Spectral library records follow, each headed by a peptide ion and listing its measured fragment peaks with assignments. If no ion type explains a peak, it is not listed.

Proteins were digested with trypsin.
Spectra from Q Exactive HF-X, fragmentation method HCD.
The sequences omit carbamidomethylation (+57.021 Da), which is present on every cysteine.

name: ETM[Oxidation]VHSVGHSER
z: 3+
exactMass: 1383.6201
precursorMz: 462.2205
peaks:
  110.073: 83  # imm. H
  175.121: 23  # y1
  237.138: 15  # internal VH
  264.634: 45  # y4^2
  293.146: 41  # y5^2
  360.127: 26  # b3-18
  386.194: 38  # y7^2
  391.199: 69  # y3
  445.722: 22  # y8-18^2
  454.727: 92  # y8^2
  456.216: 100  # prec-18^3
  504.262: 22  # y9^2
  528.263: 20  # y4
  545.780: 16  # y10-64^2
  577.777: 12  # y10^2
  585.282: 47  # y5
  628.299: 12  # y11^2
  684.349: 18  # y6
  771.378: 39  # y7
Reliability: 99%

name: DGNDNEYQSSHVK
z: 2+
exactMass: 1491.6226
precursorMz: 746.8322
peaks:
  129.104: 12  # y1-18
  130.088: 13  # y1-17
  136.078: 11  # imm. Y
  147.115: 37  # y1
  173.058: 15  # b2
  230.079: 12  # internal ND
  237.138: 9  # internal HV
  246.184: 26  # y2
  269.090: 12  # b3-18
  287.103: 24  # b3
  383.247: 23  # y3
  402.132: 26  # b4
  411.204: 10  # internal SSHV
  470.279: 27  # y4
  499.148: 18  # b5-17
  516.175: 10  # b5
  557.312: 76  # y5
  603.781: 13  # y10^2
  627.210: 9  # b6-18
  628.193: 22  # b6-17
  645.218: 17  # b6
  667.361: 10  # y6-18
  668.345: 20  # y6-17
  685.373: 47  # y6
  689.315: 13  # y12^2
  737.825: 16  # prec-18^2
  738.316: 45  # prec-17^2
  848.439: 100  # y7
  977.480: 37  # y8
  1091.523: 28  # y9
  1206.551: 22  # y10
Reliability: 99%

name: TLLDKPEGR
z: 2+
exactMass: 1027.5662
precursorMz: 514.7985
peaks:
  175.121: 7  # y1
  187.147: 100  # a2
  215.142: 66  # b2
  232.144: 19  # y2
  244.133: 10  # internal DK
  293.673: 9  # y5^2
  351.187: 6  # y6^2
  407.730: 34  # y7^2
  458.242: 59  # y4
  464.273: 14  # y8^2
  505.793: 6  # prec-18^2
  586.339: 46  # y5
  701.367: 43  # y6
  814.452: 49  # y7
Reliability: 99%